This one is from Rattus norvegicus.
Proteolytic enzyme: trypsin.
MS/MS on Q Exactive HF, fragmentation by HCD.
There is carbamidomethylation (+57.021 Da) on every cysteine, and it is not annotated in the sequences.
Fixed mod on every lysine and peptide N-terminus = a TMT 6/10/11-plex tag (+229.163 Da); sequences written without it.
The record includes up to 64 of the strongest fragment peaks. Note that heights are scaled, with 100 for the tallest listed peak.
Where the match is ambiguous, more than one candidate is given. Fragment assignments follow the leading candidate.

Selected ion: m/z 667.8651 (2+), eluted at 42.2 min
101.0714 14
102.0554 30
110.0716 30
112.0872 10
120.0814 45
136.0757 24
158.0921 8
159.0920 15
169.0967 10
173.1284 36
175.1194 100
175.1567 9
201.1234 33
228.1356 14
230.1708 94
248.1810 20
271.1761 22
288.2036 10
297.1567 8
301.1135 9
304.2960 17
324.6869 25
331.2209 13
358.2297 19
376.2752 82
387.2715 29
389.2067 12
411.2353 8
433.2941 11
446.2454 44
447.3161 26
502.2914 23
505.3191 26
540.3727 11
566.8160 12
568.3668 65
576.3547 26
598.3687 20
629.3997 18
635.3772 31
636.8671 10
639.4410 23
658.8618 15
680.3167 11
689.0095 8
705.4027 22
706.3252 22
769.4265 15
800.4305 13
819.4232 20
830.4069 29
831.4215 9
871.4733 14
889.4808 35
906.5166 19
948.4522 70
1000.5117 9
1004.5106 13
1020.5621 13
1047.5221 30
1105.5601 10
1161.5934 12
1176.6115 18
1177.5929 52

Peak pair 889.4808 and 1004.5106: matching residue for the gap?
That is a gap of 115.0298, so it matches aspartate (D) (residue mass 115.0269).

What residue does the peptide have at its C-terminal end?
R, arginine.

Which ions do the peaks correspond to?
y1 +R	175.12
y2 +L	288.20
y3 +V	387.27
y5 +LE	629.40
y7 +ME	889.48
y8 +D	1004.51
b1 +T	331.22
b2 +D	446.25
b4 +ME	706.33
b6 +LE	948.45
b7 +V	1047.52
y1-NH3	158.09
y2-NH3	271.18
y7-H2O	871.47
prec-H2O^2	658.86
imm E	102.06
imm R-NH3	112.09
tag ion	230.17

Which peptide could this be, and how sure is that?
TDMELEVLR
Estimated probability: 99%
Runners-up: none